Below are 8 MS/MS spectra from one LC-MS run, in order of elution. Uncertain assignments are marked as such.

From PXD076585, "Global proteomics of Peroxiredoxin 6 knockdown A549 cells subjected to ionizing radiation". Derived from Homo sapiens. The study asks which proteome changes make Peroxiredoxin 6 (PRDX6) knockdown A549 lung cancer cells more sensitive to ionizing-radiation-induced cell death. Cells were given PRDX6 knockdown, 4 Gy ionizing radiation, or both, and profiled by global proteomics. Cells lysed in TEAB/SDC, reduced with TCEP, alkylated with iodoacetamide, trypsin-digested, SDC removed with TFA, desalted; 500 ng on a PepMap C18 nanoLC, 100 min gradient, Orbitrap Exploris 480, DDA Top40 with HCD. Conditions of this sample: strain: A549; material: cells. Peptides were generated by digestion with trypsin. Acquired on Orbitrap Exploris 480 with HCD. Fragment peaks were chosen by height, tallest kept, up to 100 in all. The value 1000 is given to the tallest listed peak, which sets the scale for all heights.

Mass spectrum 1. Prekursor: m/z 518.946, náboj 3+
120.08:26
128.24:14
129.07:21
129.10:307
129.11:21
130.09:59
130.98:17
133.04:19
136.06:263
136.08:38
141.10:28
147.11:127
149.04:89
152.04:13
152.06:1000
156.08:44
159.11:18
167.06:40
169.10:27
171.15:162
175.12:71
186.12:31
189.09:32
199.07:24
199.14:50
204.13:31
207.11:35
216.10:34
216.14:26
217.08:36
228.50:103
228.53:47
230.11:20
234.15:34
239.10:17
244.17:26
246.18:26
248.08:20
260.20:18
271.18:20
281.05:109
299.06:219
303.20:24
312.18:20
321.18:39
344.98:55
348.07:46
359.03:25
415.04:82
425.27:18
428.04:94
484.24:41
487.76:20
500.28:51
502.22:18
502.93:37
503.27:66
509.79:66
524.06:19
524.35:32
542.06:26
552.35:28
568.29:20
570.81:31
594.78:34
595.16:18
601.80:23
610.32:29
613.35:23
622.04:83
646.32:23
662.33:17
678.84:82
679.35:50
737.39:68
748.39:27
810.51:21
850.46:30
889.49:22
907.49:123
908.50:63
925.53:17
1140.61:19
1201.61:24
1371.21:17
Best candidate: VVSETNDTK(cam)VLRH (less likely)
Labelled peaks: 129.11 = Imm-R | 156.08 = y1 | 171.15 = a2 | 199.14 = b2 | 312.18 = y2 | 570.81 = y9^2 | 810.51 = y6 | 908.50 = y7-NH3 | 925.53 = y7 | 1140.61 = y9

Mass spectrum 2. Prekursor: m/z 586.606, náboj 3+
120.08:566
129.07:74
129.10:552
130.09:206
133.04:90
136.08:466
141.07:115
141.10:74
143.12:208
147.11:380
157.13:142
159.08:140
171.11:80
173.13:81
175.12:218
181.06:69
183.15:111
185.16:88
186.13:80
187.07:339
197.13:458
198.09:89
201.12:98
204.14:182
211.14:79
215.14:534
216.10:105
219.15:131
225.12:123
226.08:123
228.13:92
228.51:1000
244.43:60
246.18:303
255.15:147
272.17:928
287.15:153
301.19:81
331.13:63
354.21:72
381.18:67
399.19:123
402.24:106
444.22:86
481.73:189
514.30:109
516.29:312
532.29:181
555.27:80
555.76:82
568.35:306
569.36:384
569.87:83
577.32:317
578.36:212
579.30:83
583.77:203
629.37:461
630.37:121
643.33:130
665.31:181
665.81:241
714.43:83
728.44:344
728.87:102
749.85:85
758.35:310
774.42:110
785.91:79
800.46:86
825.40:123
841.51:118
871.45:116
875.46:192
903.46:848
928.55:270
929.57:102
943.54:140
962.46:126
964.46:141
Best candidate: ELGEYGFHE(cam)YTEVK (less likely); ELGEYGFHEYTE(cam)VK (less likely)
Labelled peaks, assuming the first: 120.08 = Imm-F | 129.10 = y1-H2O | 130.09 = y1-NH3 | 136.08 = Imm-Y | 147.11 = y1 | 215.14 = a2 | 225.12 = b2-H2O | 246.18 = y2 | 481.73 = y7^2 | 555.27 = y8^2 | 555.76 = y8^2 iso1 | 583.77 = y9^2 | 665.31 = y10^2 | 665.81 = y10^2 iso1 | 758.35 = y12^2 | 825.40 = y6 | 962.46 = y7

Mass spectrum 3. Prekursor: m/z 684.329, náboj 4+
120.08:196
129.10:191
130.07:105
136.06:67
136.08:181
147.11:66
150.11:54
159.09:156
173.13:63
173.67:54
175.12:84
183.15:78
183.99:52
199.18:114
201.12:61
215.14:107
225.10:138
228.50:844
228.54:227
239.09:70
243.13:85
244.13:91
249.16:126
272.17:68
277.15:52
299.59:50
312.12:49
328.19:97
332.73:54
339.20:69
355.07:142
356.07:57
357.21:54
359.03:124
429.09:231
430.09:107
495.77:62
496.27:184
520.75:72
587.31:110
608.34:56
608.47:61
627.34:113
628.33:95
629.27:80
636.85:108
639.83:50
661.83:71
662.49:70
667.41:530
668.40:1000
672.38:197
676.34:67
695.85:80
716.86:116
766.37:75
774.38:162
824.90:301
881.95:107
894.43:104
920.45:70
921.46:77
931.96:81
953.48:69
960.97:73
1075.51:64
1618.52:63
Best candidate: SHFEQWGTLTDC(cam)VVMRDPNTK(cam)R (less likely)
Labelled peaks: 120.08 = Imm-F | 159.09 = Imm-W | 175.12 = y1 | 225.10 = b2 | 587.31 = y9^2 | 628.33 = y10-NH3^2 | 629.27 = b5 | 636.85 = y10^2 | 672.38 = y5 | 716.86 = y11^2 | 774.38 = y12^2 | 824.90 = y13^2 | 931.96 = y15^2

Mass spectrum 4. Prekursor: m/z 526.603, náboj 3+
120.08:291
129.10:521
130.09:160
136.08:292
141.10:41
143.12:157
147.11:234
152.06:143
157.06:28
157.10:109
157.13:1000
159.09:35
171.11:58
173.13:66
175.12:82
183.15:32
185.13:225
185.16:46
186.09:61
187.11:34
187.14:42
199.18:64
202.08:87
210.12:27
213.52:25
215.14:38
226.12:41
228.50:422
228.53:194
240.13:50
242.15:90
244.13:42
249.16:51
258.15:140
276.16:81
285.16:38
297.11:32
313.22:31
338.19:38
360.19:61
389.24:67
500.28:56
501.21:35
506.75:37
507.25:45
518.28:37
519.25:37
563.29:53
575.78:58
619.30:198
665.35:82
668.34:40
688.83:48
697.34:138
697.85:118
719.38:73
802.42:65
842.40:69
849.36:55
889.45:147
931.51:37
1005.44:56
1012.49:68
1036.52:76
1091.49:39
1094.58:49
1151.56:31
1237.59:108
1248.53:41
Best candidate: ALGVSNFSHFQ(deam)IEK (almost certain)
Labelled peaks: 120.08 = Imm-F | 129.10 = y1-H2O | 130.09 = y1-NH3 | 143.12 = int(LG-CO) | 147.11 = y1 | 157.10 = int(GV) | 157.13 = a2 | 171.11 = int(LG) | 185.13 = b2 | 187.11 = int(VS) | 202.08 = int(SN) | 226.12 = int(GVS-H2O) | 242.15 = b3 | 244.13 = int(GVS) | 258.15 = y2-H2O | 276.16 = y2 | 389.24 = y3 | 501.21 = int(SHFQ(deam)) | 518.28 = y4 | 575.78 = y9^2 | 619.30 = y10^2 | 665.35 = y5 | 688.83 = y12-NH3^2 | 697.34 = y12^2 | 889.45 = y7 | 1036.52 = y8 | 1237.59 = y10

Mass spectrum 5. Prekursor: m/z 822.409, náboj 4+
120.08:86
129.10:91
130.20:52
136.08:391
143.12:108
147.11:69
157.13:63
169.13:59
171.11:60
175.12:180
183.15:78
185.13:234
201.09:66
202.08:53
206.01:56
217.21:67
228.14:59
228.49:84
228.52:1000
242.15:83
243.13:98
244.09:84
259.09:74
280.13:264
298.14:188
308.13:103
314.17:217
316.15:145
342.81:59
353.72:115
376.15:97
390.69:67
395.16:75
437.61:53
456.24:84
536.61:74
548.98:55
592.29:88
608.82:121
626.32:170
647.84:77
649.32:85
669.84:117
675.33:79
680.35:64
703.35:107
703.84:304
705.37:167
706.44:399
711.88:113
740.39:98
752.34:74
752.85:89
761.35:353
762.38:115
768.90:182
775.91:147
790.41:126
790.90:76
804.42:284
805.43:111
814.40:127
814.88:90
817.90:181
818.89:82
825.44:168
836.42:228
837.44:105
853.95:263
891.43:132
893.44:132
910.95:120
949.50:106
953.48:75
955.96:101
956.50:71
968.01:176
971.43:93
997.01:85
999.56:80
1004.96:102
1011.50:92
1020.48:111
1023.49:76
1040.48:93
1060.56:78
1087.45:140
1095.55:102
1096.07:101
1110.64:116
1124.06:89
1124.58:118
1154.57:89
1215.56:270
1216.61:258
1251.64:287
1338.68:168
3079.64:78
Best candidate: KPRPTRAEGSD(cam)VANAVLDGADC(cam)IMLSGETAK (less likely); KPRPTRAE(cam)GSDVANAVLDGADC(cam)IMLSGETAK (less likely); K(cam)PRPTRAEGSDVANAVLDGADC(cam)IMLSGETAK (less likely)
Labelled peaks, assuming the first: 129.10 = y1-H2O | 147.11 = y1 | 536.61 = b15^3 | 592.29 = y6 | 703.35 = b13-NH3^2 | 705.37 = y7 | 711.88 = b13^2 | 768.90 = b14^2 | 804.42 = b15^2 | 817.90 = parent-H2O^4 | 836.42 = y8 | 853.95 = b16^2 | 949.50 = y9 | 968.01 = b18^2

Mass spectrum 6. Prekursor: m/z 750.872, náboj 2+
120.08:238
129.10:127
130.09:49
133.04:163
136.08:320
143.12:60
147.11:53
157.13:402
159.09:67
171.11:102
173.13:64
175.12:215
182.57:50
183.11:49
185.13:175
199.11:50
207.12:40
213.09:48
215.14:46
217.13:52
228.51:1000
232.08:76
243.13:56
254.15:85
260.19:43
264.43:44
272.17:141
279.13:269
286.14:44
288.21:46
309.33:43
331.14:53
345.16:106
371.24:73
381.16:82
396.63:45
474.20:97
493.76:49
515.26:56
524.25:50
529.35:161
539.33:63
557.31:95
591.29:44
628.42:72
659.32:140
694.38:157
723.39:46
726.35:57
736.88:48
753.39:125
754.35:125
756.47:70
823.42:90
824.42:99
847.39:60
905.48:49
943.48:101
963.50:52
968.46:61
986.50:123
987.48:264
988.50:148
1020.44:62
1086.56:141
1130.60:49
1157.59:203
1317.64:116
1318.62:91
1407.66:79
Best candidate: ALC(cam)AVYEHWVPR (almost certain)
Labelled peaks: 133.04 = Imm-C(cam) | 136.08 = Imm-Y | 157.13 = a2 | 159.09 = Imm-W | 175.12 = y1 | 185.13 = b2 | 272.17 = y2 | 331.14 = int(C(cam)AV) | 345.16 = b3 | 371.24 = y3 | 515.26 = b5 | 694.38 = y5 | 823.42 = y6

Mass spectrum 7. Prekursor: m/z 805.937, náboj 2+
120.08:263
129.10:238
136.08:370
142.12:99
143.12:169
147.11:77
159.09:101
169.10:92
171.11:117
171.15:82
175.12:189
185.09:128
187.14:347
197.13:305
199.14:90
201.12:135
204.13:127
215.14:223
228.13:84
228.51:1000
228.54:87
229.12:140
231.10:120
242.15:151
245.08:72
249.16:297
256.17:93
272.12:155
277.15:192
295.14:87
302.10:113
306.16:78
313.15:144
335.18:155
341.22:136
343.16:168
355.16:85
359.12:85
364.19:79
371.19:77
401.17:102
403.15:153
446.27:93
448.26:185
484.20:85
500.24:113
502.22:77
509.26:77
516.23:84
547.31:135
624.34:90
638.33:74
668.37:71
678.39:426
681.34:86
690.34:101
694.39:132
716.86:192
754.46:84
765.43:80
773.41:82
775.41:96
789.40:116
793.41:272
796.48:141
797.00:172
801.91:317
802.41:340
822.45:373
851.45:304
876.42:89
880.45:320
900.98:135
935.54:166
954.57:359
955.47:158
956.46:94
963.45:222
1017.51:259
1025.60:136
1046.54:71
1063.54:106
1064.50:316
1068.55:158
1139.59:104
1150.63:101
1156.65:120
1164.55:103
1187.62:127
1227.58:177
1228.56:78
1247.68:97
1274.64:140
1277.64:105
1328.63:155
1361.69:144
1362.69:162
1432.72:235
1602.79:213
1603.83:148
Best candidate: LYSPSQIGAFVLM(cam)K (more likely than not)
Labelled peaks: 120.08 = Imm-F | 129.10 = y1-H2O | 136.08 = Imm-Y | 147.11 = y1 | 249.16 = a2 | 277.15 = b2 | 335.18 = y2 | 364.19 = b3 | 448.26 = y3 | 624.34 = y11^2 | 694.39 = y5 | 765.43 = y6 | 789.40 = b7 | 822.45 = y7 | 935.54 = y8 | 1046.54 = b10-H2O | 1150.63 = y10 | 1247.68 = y11

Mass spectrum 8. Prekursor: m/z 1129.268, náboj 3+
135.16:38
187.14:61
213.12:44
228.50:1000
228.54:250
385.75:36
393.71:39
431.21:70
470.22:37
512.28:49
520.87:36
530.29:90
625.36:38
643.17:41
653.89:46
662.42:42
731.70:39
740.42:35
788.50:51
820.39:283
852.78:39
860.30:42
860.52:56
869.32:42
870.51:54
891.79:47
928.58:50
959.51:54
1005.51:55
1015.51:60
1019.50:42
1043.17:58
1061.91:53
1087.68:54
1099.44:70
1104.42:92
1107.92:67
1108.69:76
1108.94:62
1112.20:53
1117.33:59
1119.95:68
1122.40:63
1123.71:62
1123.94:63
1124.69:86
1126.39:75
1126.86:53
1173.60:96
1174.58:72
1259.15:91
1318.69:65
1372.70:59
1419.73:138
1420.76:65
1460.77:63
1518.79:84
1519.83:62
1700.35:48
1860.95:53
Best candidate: TITDVINIGIGGSDLGPLMVTEALK(cam)PYSSGGPR (about even)
Labelled peaks: 187.14 = a2 | 431.21 = b4 | 512.28 = b5-H2O | 530.29 = b5 | 625.36 = b6-H2O | 820.39 = y8 | 870.51 = b8 | 1005.51 = y9 | 1173.60 = y23^2 | 1318.69 = y12 | 1419.73 = y13 | 1518.79 = y14